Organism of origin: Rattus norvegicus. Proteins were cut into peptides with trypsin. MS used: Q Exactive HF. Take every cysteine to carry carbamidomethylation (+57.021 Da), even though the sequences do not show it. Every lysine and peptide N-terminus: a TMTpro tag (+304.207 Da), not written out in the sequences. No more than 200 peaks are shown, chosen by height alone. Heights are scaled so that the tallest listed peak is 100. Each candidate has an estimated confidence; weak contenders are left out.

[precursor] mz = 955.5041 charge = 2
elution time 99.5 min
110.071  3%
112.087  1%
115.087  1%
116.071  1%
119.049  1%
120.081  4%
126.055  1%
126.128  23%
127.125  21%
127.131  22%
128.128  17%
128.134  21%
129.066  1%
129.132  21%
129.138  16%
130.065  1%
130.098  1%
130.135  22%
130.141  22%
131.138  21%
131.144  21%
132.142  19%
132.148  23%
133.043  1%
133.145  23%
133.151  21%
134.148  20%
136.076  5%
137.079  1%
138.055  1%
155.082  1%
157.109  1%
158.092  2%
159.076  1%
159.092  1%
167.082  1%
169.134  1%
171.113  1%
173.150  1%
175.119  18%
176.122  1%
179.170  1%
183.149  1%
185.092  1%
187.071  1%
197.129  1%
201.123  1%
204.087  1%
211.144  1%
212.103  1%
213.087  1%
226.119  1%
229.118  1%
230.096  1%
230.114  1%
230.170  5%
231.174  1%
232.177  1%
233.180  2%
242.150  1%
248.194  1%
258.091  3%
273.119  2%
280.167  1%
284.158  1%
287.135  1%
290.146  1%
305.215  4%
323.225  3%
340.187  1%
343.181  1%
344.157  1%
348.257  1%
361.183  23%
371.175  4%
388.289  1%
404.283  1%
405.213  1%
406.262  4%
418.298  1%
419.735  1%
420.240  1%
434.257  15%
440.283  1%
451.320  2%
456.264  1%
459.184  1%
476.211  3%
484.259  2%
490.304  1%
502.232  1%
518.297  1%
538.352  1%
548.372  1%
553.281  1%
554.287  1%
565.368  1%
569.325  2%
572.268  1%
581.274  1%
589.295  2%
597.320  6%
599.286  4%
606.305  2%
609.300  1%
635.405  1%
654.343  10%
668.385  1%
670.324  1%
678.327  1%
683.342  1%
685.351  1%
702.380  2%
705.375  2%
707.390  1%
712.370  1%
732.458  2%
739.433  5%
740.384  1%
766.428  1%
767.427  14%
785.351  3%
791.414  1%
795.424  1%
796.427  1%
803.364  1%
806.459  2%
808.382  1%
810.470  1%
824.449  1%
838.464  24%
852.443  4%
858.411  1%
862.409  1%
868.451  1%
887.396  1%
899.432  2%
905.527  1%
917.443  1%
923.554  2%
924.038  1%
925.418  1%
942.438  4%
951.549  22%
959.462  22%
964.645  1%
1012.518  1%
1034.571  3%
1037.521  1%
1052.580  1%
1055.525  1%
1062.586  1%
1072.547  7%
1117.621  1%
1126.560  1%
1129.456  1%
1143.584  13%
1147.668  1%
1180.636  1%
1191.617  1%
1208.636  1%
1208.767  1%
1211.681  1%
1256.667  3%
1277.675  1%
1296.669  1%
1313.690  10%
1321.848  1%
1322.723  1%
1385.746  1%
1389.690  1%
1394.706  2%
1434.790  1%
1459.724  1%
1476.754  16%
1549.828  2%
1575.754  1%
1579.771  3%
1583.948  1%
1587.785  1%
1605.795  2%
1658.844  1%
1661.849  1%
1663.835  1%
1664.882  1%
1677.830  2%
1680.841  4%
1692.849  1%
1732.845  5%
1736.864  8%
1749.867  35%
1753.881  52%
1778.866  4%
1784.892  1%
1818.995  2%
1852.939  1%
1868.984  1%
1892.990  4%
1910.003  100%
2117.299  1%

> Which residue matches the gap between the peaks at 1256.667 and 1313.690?
The step is 57.023; glycine (G) has residue mass 57.021 and matches it.

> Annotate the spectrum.
175.119: y1 +R
290.146: y2 +D
361.183: y3 +A
476.211: y4 +D
589.295: y5 +L
702.380: y6 +L
862.409: y7 +C
959.462: y8 +P
1072.547: y9 +L
1143.584: y10 +A
1256.667: y11 +I
1313.690: y12 +G
1476.754: y13 +Y
434.257: b1 +E
597.320: b2 +Y
654.343: b3 +G
767.427: b4 +I
838.464: b5 +A
951.549: b6 +L
1208.636: b8 +PC
1434.790: b10 +LL
1549.828: b11 +D
157.109: y1-H2O
158.092: y1-NH3
273.119: y2-NH3
344.157: y3-NH3
459.184: y4-NH3
572.268: y5-NH3
685.351: y6-NH3
942.438: y8-NH3
1055.525: y9-NH3
1126.560: y10-NH3
1296.669: y12-NH3
1459.724: y13-NH3
406.262: a1
569.325: a2
739.433: a4
810.470: a5
923.554: a6
1180.636: a8
1910.003: p
159.076: int DA-CO
171.113: int GI
183.149: int LP-CO
187.071: int DA
201.123: int LD-CO
211.144: int LP
229.118: int LD
230.096: int PC-CO
242.150: int GIA
258.091: int PC
371.175: int LPC
405.213: int YGIA
484.259: int LPCL
502.232: int CLLD
599.286: int PCLLD
670.324: int PCLLDA
112.087: imm R-NH3
133.043: imm C(cam)
136.076: imm Y
305.215: tag ion
126.128: tag reporter
127.125: tag reporter
127.131: tag reporter
128.128: tag reporter
128.134: tag reporter
129.132: tag reporter
129.138: tag reporter
130.135: tag reporter
130.141: tag reporter
131.138: tag reporter
131.144: tag reporter
132.142: tag reporter
132.148: tag reporter
133.145: tag reporter
133.151: tag reporter
134.148: tag reporter
137.079: imm Y M+1
176.122: y1 M+1

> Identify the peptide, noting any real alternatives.
EYGIALPCLLDADR
How sure: 0.99

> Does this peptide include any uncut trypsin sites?
Missed cleavages: none.

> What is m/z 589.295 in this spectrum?
The peak at m/z 589.295 belongs to y5, i.e. the last 5 residues (LDADR), charge 1+.

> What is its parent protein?
Negative regulator of ubiquitin-like proteins 1 (Nub1, A0ABK0LZ87), residues 258 to 271.

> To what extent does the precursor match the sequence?
That is an error of -0.2 ppm, since the calculated m/z is 955.5043.